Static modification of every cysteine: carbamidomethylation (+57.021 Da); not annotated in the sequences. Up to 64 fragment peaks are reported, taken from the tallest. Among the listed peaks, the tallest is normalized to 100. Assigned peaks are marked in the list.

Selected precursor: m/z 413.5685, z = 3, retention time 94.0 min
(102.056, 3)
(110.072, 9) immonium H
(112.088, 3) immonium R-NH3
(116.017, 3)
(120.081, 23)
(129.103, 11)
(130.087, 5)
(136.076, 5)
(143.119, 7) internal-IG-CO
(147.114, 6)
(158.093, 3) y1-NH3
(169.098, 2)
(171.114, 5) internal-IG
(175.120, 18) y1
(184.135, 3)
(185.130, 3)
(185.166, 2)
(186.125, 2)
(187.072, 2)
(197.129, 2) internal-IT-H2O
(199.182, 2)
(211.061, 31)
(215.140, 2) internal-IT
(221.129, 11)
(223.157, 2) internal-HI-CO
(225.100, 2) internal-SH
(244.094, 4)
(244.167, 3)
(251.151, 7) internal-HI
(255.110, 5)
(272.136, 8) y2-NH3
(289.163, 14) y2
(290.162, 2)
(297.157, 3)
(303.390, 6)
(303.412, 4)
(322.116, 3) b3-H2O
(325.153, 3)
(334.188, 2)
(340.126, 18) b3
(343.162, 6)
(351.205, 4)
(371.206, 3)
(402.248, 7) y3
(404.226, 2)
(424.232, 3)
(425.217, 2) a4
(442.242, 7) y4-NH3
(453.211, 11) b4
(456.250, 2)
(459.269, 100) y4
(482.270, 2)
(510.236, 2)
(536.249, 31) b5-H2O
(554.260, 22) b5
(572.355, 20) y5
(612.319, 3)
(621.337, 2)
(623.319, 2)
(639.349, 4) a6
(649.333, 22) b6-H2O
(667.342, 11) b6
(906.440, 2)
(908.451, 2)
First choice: DSHITLIGLNR, probability 99%
Modifications: none; Theoretical neutral mass: 1237.6779 Da; Matched intensity: 65%; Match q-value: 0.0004; Protein's organism: Drosophila melanogaster; Order taken from the database: D1-H3

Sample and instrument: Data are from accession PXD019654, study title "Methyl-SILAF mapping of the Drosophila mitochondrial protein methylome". Taxon: Drosophila melanogaster. The peptides come from proteins digested with trypsin. Frag. method: HCD.